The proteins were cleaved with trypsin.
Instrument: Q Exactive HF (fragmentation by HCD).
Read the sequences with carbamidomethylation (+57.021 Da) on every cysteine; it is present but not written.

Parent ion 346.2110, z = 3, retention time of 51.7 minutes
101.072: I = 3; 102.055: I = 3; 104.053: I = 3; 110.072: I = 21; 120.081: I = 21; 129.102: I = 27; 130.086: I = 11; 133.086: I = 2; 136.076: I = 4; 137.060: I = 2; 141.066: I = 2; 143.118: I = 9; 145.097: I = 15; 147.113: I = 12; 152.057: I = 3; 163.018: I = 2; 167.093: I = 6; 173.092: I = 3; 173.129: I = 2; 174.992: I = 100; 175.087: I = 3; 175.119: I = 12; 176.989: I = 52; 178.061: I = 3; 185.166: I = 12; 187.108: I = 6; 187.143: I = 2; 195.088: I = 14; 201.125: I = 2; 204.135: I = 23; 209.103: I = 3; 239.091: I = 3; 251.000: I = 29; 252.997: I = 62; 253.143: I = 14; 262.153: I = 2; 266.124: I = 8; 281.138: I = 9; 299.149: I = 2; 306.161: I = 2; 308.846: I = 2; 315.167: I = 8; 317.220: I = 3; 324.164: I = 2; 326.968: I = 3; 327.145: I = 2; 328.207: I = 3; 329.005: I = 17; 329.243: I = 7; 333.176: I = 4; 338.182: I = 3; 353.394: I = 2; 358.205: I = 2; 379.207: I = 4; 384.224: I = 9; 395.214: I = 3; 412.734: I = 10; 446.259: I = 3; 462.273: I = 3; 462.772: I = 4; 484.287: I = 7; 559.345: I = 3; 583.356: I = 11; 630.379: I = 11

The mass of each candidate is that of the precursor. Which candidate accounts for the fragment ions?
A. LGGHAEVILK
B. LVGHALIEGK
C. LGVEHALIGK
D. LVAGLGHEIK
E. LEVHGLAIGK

The peptide is LVGHALIEGK (B). Totals of matched b and y ions: 3 for A, 10 for B, 5 for C, 3 for D and 4 for E.

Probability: 0.99
Labelled peaks:
| m/z | ion |
|---|---|
| 102.055 | imm. E |
| 110.072 | imm. H |
| 129.102 | y1-H2O |
| 130.086 | y1-NH3 |
| 147.113 | y1 |
| 167.093 | y3^2 |
| 185.166 | a2 |
| 187.108 | y2-NH3 |
| 204.135 | y2 |
| 266.124 | int. GHA |
| 315.167 | y3-H2O |
| 333.176 | y3 |
| 379.207 | int. GHAL |
| 384.224 | y7^2 |
| 412.734 | y8^2 |
| 446.259 | y4 |
| 462.273 | y9^2 |
| 559.345 | y5 |
| 630.379 | y6 |